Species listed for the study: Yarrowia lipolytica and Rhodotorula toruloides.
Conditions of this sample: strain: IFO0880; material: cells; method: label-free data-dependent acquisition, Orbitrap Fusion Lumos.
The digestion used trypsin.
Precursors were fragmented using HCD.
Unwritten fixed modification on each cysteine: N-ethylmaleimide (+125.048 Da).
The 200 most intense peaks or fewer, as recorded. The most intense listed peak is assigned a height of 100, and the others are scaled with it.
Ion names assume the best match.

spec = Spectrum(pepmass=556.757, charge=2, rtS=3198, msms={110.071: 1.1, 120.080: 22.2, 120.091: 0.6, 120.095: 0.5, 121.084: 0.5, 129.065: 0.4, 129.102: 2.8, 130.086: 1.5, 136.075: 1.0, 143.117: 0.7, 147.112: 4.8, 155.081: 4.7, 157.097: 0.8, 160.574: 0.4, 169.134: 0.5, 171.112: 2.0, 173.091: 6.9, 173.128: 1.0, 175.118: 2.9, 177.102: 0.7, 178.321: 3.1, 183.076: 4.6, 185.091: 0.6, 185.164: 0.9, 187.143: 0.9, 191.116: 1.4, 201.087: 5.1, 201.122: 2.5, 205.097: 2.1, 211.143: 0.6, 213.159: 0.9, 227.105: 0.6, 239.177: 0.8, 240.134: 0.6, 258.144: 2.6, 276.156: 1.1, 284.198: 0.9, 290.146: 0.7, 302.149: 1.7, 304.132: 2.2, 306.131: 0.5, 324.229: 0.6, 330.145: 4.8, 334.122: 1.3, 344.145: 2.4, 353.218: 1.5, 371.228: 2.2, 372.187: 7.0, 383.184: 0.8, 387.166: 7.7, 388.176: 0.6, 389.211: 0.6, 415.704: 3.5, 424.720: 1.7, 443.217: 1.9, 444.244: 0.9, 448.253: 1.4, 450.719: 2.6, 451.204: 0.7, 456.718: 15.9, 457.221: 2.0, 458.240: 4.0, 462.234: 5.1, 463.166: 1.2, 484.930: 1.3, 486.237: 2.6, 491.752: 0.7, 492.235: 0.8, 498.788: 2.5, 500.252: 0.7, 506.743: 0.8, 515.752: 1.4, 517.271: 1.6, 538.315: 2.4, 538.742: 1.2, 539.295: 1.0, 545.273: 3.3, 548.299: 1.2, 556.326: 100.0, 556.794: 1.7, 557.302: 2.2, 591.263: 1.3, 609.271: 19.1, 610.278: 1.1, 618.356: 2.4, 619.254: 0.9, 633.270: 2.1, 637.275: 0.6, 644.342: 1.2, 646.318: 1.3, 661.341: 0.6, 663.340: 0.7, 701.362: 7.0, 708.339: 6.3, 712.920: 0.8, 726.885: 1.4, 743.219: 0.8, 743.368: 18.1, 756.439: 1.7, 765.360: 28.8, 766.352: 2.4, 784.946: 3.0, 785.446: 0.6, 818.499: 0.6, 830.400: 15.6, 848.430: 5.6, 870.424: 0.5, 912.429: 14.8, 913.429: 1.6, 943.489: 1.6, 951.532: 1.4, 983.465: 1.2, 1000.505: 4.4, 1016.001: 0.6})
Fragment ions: 120.080: imm F, 121.084: imm F iso1, 129.102: y_1-H2O, 130.086: y_1-NH3, 147.112: y_1, 157.097: int GV, 173.091: a_2, 177.102: int FG-CO, 183.076: b_2-H2O, 201.087: b_2, 205.097: int FG, 258.144: y_2-H2O, 276.156: y_2, 304.132: int GVM[Oxidation], 330.145: b_3-H2O, 334.122: int M[Oxidation]W, 383.184: y_6++, 387.166: b_4-H2O, 424.720: y_7-CH4SO++, 451.204: int FGVM[Oxidation], 456.718: y_7++, 457.221: y_7++ iso1, 462.234: y_3, 463.166: int M[Oxidation]WE, 486.237: b_5-H2O, 492.235: y_8++, 545.273: y_4-CH4SO, 591.263: y_4-H2O, 609.271: y_4, 610.278: y_4 iso1, 633.270: b_6-H2O, 644.342: y_5-CH4SO, 701.362: y_6-CH4SO, 708.339: y_5, 765.360: y_6, 848.430: y_7-CH4SO, 912.429: y_7, 913.429: y_7 iso1, 983.465: y_8
First choice: EAFGVM[Oxidation]WEK
Probability: 0.99
Not ruled out: n/a
Mods: oxidation on M6; Formula: C51H73N11O15S; Calculated monoisotopic mass: 1111.5008 Da; Explained intensity: 45%; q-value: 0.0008; Measured neutral mass: 1111.499 Da; Order not fixed by the main ion series: none